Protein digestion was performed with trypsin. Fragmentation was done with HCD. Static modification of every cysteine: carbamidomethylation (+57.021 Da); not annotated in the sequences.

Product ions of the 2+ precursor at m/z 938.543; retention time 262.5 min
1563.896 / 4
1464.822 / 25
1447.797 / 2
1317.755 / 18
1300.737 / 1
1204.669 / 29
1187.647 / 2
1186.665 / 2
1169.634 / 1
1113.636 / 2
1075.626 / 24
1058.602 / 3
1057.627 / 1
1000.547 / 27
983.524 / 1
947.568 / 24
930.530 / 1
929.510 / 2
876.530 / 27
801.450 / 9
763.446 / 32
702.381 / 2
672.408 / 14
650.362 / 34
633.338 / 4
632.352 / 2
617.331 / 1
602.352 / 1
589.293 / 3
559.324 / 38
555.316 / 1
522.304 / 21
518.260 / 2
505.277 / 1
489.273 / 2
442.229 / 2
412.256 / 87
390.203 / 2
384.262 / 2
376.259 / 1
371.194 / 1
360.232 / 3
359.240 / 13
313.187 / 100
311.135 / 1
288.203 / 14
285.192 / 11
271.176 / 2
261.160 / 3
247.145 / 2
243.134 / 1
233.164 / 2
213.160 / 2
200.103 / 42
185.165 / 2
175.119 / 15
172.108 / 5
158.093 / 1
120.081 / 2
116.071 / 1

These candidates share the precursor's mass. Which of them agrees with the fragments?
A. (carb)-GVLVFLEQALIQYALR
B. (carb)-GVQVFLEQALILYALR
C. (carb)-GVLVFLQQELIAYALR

Option A. Tally of matched b and y ions: 22 for A, 5 for B and 13 for C.

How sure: very strong
Marked peaks: 120.081 imm. F, 158.093 y1-NH3, 172.108 a2, 175.119 y1, 185.165 VL-CO internal, 200.103 b2, 213.160 VL internal, 233.164 FL-CO internal, 243.134 LE internal, 247.145 VF internal, 261.160 FL internal, 271.176 y2-NH3, 285.192 a3, 288.203 y2, 313.187 b3, 359.240 y3, 371.194 LEQ internal, 384.262 a4, 390.203 FLE internal, 412.256 b4, 442.229 LEQA internal, 489.273 VFLE internal, 505.277 y4-NH3, 518.260 FLEQ internal, 522.304 y4, 559.324 b5, 633.338 y5-NH3, 650.362 y5, 672.408 b6, 763.446 y6, 801.450 b7, 876.530 y7, 929.510 b8, 947.568 y8, 983.524 b9-NH3, 1000.547 b9, 1058.602 y9-NH3, 1075.626 y9, 1113.636 b10, 1186.665 y10-H2O, 1187.647 y10-NH3, 1204.669 y10, 1300.737 y11-NH3, 1317.755 y11, 1447.797 y12-NH3, 1464.822 y12, 1563.896 y13